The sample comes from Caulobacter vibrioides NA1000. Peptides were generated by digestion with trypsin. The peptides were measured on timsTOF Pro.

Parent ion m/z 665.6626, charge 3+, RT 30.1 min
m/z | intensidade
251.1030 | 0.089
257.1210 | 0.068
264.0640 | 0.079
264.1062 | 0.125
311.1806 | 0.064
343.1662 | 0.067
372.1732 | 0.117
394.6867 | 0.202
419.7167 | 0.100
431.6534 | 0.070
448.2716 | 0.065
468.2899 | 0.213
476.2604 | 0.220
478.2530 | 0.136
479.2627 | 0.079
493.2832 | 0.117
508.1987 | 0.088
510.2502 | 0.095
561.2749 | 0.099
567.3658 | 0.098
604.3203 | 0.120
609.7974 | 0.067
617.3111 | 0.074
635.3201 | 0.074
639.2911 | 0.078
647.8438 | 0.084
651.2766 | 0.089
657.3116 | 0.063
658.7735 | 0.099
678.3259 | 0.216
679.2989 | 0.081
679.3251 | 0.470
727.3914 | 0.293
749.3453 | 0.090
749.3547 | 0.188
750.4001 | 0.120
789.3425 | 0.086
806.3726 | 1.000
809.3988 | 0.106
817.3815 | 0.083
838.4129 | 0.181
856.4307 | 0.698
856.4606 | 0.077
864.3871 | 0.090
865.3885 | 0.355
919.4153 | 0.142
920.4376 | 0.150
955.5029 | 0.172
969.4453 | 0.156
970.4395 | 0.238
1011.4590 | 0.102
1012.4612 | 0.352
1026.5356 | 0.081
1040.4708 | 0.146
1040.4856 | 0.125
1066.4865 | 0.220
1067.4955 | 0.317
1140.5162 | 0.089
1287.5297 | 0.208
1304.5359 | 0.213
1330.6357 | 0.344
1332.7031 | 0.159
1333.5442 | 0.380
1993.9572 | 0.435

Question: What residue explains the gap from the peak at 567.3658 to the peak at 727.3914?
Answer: The spacing of 160.0256 matches cysteine (C) with carbamidomethylation, whose residue mass is 160.0306.

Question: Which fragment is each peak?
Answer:
806.37: b7
856.43: y7
727.39: y6
476.26: b4
468.29: y4
394.69: b7-H2O(2+)
838.41: y7-H2O
955.50: y8
969.45: b8
478.25: y8(2+)
1040.49: b9
604.32: b5
419.72: y7-H2O(2+)
561.27: b10-H2O(2+)
567.37: y5
510.25: int(C[+57.0215]VHI)
789.34: b7-NH3
1026.54: y9
311.18: b3-H2O

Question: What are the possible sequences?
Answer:
1) RATFQSDYAVEC[+57.0215]VHIAK (almost certain, 99%)

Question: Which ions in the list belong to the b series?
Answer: b4, b5, b7, b8 and b9.